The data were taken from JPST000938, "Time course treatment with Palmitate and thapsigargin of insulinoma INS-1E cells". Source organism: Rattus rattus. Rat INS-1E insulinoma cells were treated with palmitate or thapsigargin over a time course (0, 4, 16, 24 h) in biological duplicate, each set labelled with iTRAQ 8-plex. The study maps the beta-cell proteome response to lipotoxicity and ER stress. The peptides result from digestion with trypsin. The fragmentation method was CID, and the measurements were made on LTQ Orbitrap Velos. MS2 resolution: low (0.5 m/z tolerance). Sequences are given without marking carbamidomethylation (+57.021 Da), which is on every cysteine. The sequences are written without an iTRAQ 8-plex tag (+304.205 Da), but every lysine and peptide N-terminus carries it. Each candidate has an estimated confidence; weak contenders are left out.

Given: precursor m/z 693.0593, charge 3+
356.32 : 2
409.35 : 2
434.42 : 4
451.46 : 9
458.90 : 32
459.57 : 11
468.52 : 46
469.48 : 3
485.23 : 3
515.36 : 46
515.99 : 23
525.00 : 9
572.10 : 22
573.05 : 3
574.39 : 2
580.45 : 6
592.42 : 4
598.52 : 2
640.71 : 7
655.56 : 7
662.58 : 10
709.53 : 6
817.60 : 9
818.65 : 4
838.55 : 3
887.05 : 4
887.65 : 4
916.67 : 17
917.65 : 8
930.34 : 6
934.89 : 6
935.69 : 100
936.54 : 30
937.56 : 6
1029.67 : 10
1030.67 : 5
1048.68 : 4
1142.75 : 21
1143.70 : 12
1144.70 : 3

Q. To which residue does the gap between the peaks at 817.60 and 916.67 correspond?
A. The observed gap, 99.07, agrees with the residue mass of valine (V), 99.07.

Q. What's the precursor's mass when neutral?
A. 2076.156 Da, which is the difference m/z − 1.00728 multiplied by 3.

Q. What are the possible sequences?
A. ESAPQVLLPEEEK
Assignment confidence: 99%

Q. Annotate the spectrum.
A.
451.46	y(1)
580.45	y(2)
709.53	y(3)
838.55	y(4)
935.69	y(5)
468.52	y(5)²⁺
1048.68	y(6)
525.00	y(6)²⁺
592.42	b(3)
817.60	b(5)
916.67	b(6)
458.90	b(6)²⁺
1029.67	b(7)
515.36	b(7)²⁺
1142.75	b(8)
572.10	b(8)²⁺
574.39	b(3)-H2O
818.65	b(5) M+1
936.54	y(5) M+1
1143.70	b(8) M+1

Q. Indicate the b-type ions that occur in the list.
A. b3, b5, b6, b7 and b8.

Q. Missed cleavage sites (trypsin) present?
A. Missed cleavages: none.